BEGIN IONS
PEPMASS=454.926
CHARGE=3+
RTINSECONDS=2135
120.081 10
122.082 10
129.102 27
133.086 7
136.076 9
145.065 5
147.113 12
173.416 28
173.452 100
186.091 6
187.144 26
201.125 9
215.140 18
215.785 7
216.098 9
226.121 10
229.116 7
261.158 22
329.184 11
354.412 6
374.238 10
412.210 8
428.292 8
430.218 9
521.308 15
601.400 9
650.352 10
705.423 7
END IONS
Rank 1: TLSQLAVEFLNK, probability 0.99
Mods: none | Chemical formula: C62H103N15O19 | Monoisotopic mass: 1361.7555 Da | Share of listed intensity explained: 39% | Bond coverage: 6 of 11 | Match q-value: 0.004 | Protein match: Amidohydrolase (HMPREF0397_0234, D5RAJ9) | Residues: 382-393 | Neutral mass: 1361.756 Da | Order not fixed by the main ion series: T1-L2, S3-V7
Assigned peaks: 147.11: y1 | 261.16: y2 | 374.24: y3 | 521.31: y4 | 650.35: y5 | 215.14: b2 | 129.10: y1-H2O | 187.14: a2 | 329.18: int(LSQ) | 120.08: Imm-F

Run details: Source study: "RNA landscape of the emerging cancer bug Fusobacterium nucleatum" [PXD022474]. Sampled organism(s): Fusobacterium nucleatum subsp. nucleatum ATCC 23726. Proteins alkylated, acetone precipitated and trypsin digested; peptides desalted and analysed by nano LC-MS/MS on an Orbitrap Fusion with PicoView ion source. Enzyme used for proteolysis: trypsin. Mass spectrometer: Orbitrap Fusion. Fragmentation method: HCD.